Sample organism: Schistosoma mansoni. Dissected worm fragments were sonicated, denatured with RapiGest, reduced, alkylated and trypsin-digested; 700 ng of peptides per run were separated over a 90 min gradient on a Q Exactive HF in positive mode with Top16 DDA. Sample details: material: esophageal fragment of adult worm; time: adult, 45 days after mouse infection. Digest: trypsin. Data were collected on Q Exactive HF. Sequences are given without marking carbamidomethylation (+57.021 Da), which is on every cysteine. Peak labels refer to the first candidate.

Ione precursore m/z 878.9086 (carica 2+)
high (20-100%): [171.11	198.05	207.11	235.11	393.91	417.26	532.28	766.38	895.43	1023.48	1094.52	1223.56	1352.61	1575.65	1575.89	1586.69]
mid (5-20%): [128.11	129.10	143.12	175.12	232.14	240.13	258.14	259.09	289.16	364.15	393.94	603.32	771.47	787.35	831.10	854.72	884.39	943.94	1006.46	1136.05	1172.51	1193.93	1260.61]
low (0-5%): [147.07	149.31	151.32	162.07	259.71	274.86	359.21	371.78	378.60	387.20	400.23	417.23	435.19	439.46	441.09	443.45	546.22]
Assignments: 175.12 [y1 +R], 289.16 [y2 +N], 417.26 [y3 +K], 532.28 [y4 +D], 603.32 [y5 +A], 766.38 [y6 +Y], 895.43 [y7 +E], 1023.48 [y8 +Q], 1094.52 [y9 +A], 1223.56 [y10 +E], 1352.61 [y11 +E], 1586.69 [y13 +SF], 171.11 [b2 +AV], 258.14 [b3 +S], 400.23 [y3-NH3], 1006.46 [y8-NH3], 240.13 [b3-H2O], 387.20 [b4-H2O], 143.12 [a2], 207.11 [int(SF-CO)], 235.11 [int(SF)], 259.09 [int(EE)], 364.15 [int(SFE)]
First choice: AVSFEEAQEYADKNR (confidence 99%)
Modified residues: none
Chemical formula: C75H113N21O28
Theoretical neutral mass: 1755.8064 Da
Error: -2.1 ppm
Order not shown by the fragments: A1-V2